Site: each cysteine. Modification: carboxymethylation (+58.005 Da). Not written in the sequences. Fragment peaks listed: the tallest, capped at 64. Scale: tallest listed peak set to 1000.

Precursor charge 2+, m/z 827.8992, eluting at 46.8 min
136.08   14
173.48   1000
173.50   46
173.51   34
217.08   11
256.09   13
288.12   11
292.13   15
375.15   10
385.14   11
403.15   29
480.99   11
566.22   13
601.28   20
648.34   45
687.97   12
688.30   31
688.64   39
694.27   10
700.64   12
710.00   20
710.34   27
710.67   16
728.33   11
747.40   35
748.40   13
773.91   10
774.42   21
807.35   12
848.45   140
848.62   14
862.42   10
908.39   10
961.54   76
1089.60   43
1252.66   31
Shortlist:
1) DTGEYQITVSNAAGTK, good
Share of listed intensity explained: 28%
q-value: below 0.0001
Observed mass: 1653.784 Da
Order taken from the database: D1-T2, G3-E4, S10-K16
Peak labels: 136.08 [imm. Y] | 217.08 [b2] | 256.09 [b3-18] | 288.12 [internal TGE] | 375.15 [a4] | 385.14 [b4-18] | 403.15 [b4] | 566.22 [b5] | 648.34 [y7] | 694.27 [b6] | 747.40 [y8] | 807.35 [b7] | 848.45 [y9] | 908.39 [b8] | 961.54 [y10] | 1089.60 [y11] | 1252.66 [y12]

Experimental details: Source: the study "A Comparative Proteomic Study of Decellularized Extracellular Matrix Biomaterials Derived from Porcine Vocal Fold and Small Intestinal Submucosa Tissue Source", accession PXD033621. This one is from Sus scrofa. The study compares the proteomes of decellularized extracellular matrix (dECM) biomaterials from two porcine tissue sources. Native vocal fold tissue, vocal fold dECM, and a commercial small intestinal submucosa dECM were each analysed in six runs. Sample conditions: material: vocal fold; treatment: native (not decellularized). The proteins underwent trypsin digestion. Acquisition instrument: Orbitrap Fusion.